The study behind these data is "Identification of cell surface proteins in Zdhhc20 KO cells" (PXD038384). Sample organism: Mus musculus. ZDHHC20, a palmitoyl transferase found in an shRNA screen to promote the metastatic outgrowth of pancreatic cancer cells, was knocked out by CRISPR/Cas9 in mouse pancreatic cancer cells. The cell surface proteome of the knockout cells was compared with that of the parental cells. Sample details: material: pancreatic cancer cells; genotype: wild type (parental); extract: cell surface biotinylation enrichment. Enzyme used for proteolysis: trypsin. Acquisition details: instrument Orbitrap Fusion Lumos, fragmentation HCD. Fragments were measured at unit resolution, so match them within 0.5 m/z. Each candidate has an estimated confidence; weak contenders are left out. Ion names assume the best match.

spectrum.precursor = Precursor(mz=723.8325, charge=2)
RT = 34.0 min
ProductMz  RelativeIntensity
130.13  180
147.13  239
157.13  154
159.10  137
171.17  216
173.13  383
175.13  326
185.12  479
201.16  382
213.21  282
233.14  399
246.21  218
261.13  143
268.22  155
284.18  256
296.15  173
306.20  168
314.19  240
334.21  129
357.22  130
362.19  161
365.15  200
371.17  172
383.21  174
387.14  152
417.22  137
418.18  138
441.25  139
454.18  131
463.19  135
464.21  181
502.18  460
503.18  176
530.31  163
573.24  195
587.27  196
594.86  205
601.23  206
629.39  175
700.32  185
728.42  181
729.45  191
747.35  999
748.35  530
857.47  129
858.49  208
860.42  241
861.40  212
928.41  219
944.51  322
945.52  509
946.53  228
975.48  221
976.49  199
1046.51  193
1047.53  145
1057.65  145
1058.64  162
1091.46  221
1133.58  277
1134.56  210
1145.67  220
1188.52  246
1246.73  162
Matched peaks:
- y1 +K, 147.13
- y2 +V, 246.21
- y4 +CD, 464.21
- y6 +PW, 747.35
- y7 +L, 860.42
- y8 +D, 975.48
- y9 +A, 1046.51
- y10 +S, 1133.58
- b2 +DP, 213.21
- b3 +T, 314.19
- b6 +SAD, 587.27
- b7 +L, 700.32
- y1-NH3, 130.13
- b3-H2O, 296.15
- b4-H2O, 383.21
- b5-H2O, 454.18
- a2, 185.12
- imm. W, 159.10
- y6 isotope, 748.35
- y9 isotope, 1047.53
- y10 isotope, 1134.56
Candidates, best first:
#1 DPTSADLPWCDVK [99%]
Error: +0.5 ppm | Share of listed intensity explained: 38% | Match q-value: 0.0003 | From protein: Retinoic acid early-inducible protein 1-epsilon (Raet1e, Q9CZQ6) | Species: Mus musculus | Measured neutral mass: 1445.650 Da | Residues whose order the peaks leave open: D1-P2, P8-W9, C10-D11